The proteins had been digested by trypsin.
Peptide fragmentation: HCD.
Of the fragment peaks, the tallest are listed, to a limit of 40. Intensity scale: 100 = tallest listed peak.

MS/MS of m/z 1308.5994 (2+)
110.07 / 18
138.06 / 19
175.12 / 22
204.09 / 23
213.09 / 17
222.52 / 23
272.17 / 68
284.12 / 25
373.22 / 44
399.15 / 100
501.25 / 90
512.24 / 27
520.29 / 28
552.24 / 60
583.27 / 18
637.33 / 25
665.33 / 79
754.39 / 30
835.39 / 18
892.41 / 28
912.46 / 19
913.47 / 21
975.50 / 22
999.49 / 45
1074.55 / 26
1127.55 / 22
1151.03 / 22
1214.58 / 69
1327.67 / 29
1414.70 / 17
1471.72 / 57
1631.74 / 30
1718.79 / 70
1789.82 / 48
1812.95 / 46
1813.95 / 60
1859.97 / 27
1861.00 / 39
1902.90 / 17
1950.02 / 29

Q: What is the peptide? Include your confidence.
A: DSLPDADLASC[+57.0215]GSLSQSSASFFTPR, confident

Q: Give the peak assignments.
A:
* 175.12 = y1
* 272.17 = y2
* 373.22 = y3
* 520.29 = y4
* 754.39 = y6
* 912.46 = y8
* 999.49 = y9
* 1127.55 = y10
* 1214.58 = y11
* 1327.67 = y12
* 1414.70 = y13
* 1471.72 = y14
* 1631.74 = y15
* 1718.79 = y16
* 1789.82 = y17
* 1902.90 = y18
* 1151.03 = y22++
* 213.09 = int. PD
* 284.12 = int. PDA
* 399.15 = int. PDAD
* 512.24 = int. PDADL
* 583.27 = int. PDADLA

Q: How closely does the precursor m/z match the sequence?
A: Theory gives m/z 1308.5978; the error is then +1.3 ppm.

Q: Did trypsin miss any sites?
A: Zero.